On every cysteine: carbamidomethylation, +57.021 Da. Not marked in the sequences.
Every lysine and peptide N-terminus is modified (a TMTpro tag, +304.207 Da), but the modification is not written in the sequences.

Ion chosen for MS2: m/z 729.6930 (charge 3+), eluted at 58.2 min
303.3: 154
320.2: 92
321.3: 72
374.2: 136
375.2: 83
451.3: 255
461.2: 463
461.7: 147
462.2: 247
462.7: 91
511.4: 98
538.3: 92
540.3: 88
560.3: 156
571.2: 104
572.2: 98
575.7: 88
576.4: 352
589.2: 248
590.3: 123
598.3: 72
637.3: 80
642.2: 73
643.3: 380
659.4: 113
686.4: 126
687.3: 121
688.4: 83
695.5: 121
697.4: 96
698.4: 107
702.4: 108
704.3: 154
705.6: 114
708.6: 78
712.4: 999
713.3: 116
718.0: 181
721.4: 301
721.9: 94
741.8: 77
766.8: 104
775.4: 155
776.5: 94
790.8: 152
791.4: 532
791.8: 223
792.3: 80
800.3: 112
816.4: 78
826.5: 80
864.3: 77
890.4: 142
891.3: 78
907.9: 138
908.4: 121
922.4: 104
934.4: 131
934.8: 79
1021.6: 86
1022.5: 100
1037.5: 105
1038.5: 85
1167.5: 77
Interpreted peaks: 303.3 [y2], 374.2 [y3], 461.2 [y4], 589.2 [y5], 688.4 [y6], 890.4 [y8], 1037.5 [y9], 576.4 [b3], 704.3 [b4], 922.4 [b6], 1021.6 [b7], 575.7 [b8++], 864.3 [b13++], 907.9 [b14++], 686.4 [b4-H2O], 791.4 [b12-H2O++], 775.4 [y7 or b5], 590.3 [y5 iso1], 891.3 [y8 iso1], 1038.5 [y9 iso1]
Suggested sequence: N(deam)GVQAM(ox)VEFDSVQSAQR
Est. probability: 95%
Mods: deamidation on N1 and oxidation on M6
Formula: C85[13C]7H148N24[15N]2O33S
Monoisotopic mass: 2186.0598 Da
Error: -1.2 ppm
Cleavages seen: 11 of 16
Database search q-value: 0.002
Protein: Heterogeneous nuclear ribonucleoprotein L (HNRNPL, P14866)
Neutral mass: 2186.057 Da
Residues whose order the peaks leave open: N1-V3, A5-M6, D10-S11, Q16-R17

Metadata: Sample organism: Homo sapiens. Conditions of this sample: strain: Ramos; material: cells; extract: streptavidin enrichment of probe-labelled proteins (protein-directed ABPP); method: TMT multiplex, MS3, Orbitrap; multiplexed conditions: DMSO or competitors FWG-1A, FWG-1B, FWG-2A, FWG-2B (50 µM, 3 h) followed by alkyne probes FWG-3A, FWG-3B, FWG-4A, FWG-4B (10 µM, 1 h); fraction: 04. The peptides result from digestion with trypsin. The spectra were recorded with CID fragmentation. Fragments were measured at unit resolution, so match them within 0.5 m/z.